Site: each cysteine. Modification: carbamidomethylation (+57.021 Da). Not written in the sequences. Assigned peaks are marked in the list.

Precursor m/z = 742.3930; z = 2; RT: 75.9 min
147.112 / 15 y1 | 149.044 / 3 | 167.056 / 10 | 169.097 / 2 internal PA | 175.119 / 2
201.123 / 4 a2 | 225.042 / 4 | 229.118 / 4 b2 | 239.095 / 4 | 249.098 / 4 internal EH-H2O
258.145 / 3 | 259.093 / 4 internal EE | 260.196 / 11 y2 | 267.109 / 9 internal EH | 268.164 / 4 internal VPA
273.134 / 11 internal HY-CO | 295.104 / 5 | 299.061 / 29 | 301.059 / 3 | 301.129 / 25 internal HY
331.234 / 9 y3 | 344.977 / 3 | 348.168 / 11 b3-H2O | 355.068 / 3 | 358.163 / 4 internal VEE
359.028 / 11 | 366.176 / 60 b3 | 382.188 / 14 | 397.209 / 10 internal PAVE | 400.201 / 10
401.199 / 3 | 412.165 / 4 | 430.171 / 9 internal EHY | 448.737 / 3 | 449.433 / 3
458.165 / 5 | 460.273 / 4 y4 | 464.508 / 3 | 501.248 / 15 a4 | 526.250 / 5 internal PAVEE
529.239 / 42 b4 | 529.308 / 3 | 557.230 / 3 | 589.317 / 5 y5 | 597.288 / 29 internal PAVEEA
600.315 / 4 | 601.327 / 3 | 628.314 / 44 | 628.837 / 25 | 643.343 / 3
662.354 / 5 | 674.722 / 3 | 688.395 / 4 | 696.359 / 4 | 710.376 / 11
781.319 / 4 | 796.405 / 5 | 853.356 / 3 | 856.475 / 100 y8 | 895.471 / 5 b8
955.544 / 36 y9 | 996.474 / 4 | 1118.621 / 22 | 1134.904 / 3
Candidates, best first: {"VEHYVPAVEEAIK": "99%"}
Formula: C68H106N16O21
Mass error: -0.3 ppm
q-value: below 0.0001
Protein: Peptidase M3 (B9G79_03510, A0A1Z3ND55)
Residues: 25-37
Precursor neutral mass: 1482.771 Da
Stretches of unproven order: V1-E2, P6-V8

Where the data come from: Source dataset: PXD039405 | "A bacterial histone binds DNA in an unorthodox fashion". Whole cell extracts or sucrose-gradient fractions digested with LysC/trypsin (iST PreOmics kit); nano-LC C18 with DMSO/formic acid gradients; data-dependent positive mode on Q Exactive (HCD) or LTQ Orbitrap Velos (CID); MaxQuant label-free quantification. The digesting enzyme was trypsin. Acquired with HCD fragmentation.